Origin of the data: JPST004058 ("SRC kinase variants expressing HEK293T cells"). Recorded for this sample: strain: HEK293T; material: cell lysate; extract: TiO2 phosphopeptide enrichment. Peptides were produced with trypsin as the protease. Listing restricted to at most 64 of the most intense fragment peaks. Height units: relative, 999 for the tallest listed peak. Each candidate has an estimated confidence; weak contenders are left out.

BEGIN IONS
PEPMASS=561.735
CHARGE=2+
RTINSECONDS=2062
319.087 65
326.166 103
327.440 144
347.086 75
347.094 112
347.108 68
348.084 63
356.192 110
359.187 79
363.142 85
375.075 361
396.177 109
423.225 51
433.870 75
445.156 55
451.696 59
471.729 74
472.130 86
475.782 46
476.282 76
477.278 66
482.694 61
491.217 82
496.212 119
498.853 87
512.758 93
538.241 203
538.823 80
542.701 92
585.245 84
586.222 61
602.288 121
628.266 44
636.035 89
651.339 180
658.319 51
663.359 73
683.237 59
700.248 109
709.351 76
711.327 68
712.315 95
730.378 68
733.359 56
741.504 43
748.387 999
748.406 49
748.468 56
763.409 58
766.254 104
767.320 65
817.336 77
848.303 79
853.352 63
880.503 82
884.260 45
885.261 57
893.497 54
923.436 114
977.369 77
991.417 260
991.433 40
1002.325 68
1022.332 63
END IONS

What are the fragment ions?
423.23 (y3); 538.24 (y4); 651.34 (y5); 326.17 (y5^2); 748.39 (y6); 991.42 (y7); 496.21 (y7^2); 375.08 (b2); 472.13 (b3); 700.25 (b5); 730.38 (y6-18); 347.09 (a2)

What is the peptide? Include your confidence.
MY(+79.97)PIDFEK
Confidence: confident, 99%

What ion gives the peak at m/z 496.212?
It is y7^2 at m/z 496.212: the last 7 residues (YPIDFEK), charge 2+.

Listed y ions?
y3, y4, y5, y6 and y7.